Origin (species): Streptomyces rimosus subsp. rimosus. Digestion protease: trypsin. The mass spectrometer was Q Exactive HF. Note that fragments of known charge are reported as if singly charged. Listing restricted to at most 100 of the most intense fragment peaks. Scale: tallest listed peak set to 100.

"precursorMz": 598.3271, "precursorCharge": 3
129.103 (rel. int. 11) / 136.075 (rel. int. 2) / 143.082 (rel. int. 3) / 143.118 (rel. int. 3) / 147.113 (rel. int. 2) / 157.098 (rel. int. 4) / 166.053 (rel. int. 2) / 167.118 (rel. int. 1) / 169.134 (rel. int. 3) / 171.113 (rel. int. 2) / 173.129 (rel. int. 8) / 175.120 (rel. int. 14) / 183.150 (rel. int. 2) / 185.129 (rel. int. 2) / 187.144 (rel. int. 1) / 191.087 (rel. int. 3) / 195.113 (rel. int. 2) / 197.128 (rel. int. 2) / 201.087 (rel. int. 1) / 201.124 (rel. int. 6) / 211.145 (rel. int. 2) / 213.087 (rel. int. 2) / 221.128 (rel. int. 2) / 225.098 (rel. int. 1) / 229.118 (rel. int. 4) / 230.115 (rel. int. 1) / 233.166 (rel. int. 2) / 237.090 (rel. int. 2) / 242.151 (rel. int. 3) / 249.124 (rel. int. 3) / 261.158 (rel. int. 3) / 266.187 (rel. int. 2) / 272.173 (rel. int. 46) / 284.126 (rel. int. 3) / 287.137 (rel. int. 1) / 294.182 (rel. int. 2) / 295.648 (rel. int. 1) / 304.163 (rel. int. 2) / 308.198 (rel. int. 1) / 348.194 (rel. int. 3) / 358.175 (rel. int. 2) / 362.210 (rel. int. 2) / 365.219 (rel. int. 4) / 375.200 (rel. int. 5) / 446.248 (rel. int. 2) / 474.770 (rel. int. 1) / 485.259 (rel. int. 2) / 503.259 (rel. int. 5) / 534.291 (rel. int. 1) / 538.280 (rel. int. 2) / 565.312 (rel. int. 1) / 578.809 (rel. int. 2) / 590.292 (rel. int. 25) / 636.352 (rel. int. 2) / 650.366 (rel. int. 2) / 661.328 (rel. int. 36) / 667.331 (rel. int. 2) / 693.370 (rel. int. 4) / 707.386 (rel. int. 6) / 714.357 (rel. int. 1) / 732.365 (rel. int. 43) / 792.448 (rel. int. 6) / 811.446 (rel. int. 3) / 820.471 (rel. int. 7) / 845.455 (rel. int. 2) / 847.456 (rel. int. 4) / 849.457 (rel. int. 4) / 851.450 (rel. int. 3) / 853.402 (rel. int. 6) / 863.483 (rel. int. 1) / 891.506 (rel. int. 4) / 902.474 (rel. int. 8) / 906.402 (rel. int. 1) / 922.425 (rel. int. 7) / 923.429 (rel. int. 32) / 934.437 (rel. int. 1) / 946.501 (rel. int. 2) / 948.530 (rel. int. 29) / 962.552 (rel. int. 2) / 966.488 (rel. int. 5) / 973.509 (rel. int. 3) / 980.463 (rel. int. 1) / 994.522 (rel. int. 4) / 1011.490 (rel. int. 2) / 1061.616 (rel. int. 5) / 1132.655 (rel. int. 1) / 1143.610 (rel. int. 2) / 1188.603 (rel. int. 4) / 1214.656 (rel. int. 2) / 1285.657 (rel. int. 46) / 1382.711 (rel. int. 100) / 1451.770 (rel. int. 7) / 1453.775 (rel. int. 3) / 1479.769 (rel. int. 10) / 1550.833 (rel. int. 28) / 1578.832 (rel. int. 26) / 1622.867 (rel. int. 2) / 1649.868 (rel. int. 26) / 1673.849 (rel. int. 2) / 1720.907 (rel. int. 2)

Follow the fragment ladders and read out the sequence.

The precursor ion (m/z 598.3271, charge 3+) has a neutral mass of 1791.959 Da.

In the y series, reading runs from the C-terminus and begins at water plus a proton (19.018):
y1 175.120: +156.102 = R
y2 304.163: +129.043 = E
y3 375.200: +71.037 = A
y4 503.259: +128.059 = Q
y5 590.292: +87.033 = S
y6 661.328: +71.036 = A
y7 732.365: +71.037 = A
y8 845.455: +113.090 = L/I
y9 902.474: +57.019 = G
y10 973.509: +71.035 = A
y12 1143.610: +170.101 = perhaps A + V, or G + L/I (order unknown)
y13 1214.656: +71.046 = A
Spacing between the final y ion and MH+: 578.31 = a gap (residues unknown)

The b ions, taken from the N-terminus, build up from a proton (1.007):
b ion 157.098: +156.091 = perhaps R, or G + V (order unknown)
b ion 650.366: +493.268 = a gap (residues unknown)
b ion 707.386: +57.020 = G
b ion 820.471: +113.085 = L/I
b ion 891.506: +71.035 = A
b ion 948.530: +57.024 = G
b ion 1061.616: +113.086 = L/I
b ion 1132.655: +71.039 = A

The complement of y 1214.656 lies 422.22 from b 157.098: a gap (residues unknown)

That gives [gap 156.091][gap 422.22]AGLAGLAASQAER; these steps do not settle the rest. L = Leu or Ile.

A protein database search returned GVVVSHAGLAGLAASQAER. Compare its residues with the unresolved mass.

156.091 = GV (calculated 156.090)
422.22 = VVSH (calculated 422.228)
Whole peptide: calculated 1791.959 Da, measured 1791.959.

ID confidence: 99%
Annotation: 129.103 [a2], 157.098 [b2], 175.120 [y1], 230.115 [internal-AAS], 242.151 [internal-AGL], 287.137 [y2-NH3], 295.648 [y5 2+], 304.163 [y2], 358.175 [y3-NH3], 375.200 [y3], 474.770 [b11 2+], 503.259 [y4], 590.292 [y5], 650.366 [b7], 661.328 [y6], 707.386 [b8], 714.357 [y7-H2O], 732.365 [y7], 820.471 [b9], 845.455 [y8], 891.506 [b10], 902.474 [y9], 948.530 [b11], 973.509 [y10], 1061.616 [b12], 1132.655 [b13], 1143.610 [y12], 1214.656 [y13]